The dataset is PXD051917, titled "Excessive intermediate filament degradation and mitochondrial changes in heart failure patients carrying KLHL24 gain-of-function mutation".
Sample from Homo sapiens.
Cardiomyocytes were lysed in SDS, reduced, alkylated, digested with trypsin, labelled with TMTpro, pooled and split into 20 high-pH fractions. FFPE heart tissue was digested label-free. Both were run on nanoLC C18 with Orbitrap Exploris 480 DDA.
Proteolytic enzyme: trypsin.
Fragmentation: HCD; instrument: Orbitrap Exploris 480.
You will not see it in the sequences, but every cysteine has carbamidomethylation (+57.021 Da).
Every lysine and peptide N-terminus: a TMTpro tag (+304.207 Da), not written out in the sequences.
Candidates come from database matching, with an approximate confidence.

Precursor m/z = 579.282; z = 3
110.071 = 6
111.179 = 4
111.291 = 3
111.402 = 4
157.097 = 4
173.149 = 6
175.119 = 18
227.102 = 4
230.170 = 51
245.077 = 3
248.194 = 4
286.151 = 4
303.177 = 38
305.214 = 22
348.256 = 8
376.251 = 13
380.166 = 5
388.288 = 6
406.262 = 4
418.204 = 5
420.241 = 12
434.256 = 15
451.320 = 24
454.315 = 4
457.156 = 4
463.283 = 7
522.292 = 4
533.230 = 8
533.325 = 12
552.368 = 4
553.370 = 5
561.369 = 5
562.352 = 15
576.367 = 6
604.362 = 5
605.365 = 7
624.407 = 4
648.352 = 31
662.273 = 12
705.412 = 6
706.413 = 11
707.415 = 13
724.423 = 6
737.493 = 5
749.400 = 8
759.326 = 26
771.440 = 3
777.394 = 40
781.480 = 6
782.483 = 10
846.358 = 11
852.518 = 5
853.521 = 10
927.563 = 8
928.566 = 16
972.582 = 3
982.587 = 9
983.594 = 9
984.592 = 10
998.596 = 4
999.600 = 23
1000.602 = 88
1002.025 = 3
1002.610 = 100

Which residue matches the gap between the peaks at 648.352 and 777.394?
Spacing 129.042 -> glutamate (E), residue mass 129.043.

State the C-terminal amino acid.
Residue: arginine (R).

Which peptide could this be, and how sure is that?
EVDEISPEDDQR
Certainty: 99%
Could also be: n/a

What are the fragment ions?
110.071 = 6 none
111.179 = 4 none
111.291 = 3 none
111.402 = 4 none
157.097 = 4 none
173.149 = 6 none
175.119 = 18 y1
227.102 = 4 none
230.170 = 51 none
245.077 = 3 none
248.194 = 4 none
286.151 = 4 y2-NH3
303.177 = 38 y2
305.214 = 22 tag ion
348.256 = 8 none
376.251 = 13 none
380.166 = 5 y6^2
388.288 = 6 none
406.262 = 4 a1
418.204 = 5 y3
420.241 = 12 none
434.256 = 15 b1
451.320 = 24 none
454.315 = 4 none
457.156 = 4 internal PEDD
463.283 = 7 none
522.292 = 4 none
533.230 = 8 y4
533.325 = 12 b2
552.368 = 4 none
553.370 = 5 none
561.369 = 5 none
562.352 = 15 none
576.367 = 6 none
604.362 = 5 none
605.365 = 7 none
624.407 = 4 none
648.352 = 31 b3
662.273 = 12 y5
705.412 = 6 none
706.413 = 11 none
707.415 = 13 none
724.423 = 6 none
737.493 = 5 none
749.400 = 8 a4
759.326 = 26 y6
771.440 = 3 none
777.394 = 40 b4
781.480 = 6 none
782.483 = 10 none
846.358 = 11 y7
852.518 = 5 none
853.521 = 10 none
927.563 = 8 none
928.566 = 16 none
972.582 = 3 none
982.587 = 9 none
983.594 = 9 none
984.592 = 10 none
998.596 = 4 none
999.600 = 23 none
1000.602 = 88 none
1002.025 = 3 none
1002.610 = 100 none

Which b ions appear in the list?
b1, b2, b3 and b4.

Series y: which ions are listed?
y1, y2, y3, y4, y5, y6 and y7.

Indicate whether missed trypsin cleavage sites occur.
Missed cleavages: none.